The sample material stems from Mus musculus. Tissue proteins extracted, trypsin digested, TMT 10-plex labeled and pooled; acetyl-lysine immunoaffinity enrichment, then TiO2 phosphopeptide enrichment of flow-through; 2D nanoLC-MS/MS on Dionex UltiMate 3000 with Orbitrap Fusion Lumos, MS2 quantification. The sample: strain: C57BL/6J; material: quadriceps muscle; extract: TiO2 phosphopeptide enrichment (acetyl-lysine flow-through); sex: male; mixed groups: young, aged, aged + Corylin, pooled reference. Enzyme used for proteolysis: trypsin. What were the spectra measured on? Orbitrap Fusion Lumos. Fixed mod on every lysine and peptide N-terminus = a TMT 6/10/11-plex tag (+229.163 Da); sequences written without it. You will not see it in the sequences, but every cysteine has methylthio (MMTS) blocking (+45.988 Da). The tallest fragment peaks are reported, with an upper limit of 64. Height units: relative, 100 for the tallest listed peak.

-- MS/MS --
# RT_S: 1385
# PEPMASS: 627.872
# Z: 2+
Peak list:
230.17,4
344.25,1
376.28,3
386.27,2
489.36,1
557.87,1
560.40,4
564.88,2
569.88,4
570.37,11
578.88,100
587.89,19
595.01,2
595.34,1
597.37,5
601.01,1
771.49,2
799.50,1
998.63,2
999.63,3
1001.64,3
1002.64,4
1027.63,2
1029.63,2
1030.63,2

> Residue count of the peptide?
Its length is 7 residues.

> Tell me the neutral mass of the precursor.
Taking the proton mass 1.00728 off the m/z and then multiplying by 2 gives 1253.729 Da.

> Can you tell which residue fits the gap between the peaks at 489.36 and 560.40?
The gap equals 71.04 and corresponds to alanine (A), which has a residue mass of 71.04.

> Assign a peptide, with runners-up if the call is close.
1. RGAT(+79.97)AIK - 0.98

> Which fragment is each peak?
376.28 (y1); 489.36 (y2); 560.40 (y3); 386.27 (b1); 771.49 (y6-H3PO4); 597.37 (b4-H3PO4); 578.88 (p-H3PO4++); 230.17 (tag ion)

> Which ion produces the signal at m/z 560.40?
The ion observed at m/z 560.40 is y3. It represents the last 3 residues (AIK), charge 1+.

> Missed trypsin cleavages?
1, on the C-terminal side of R1.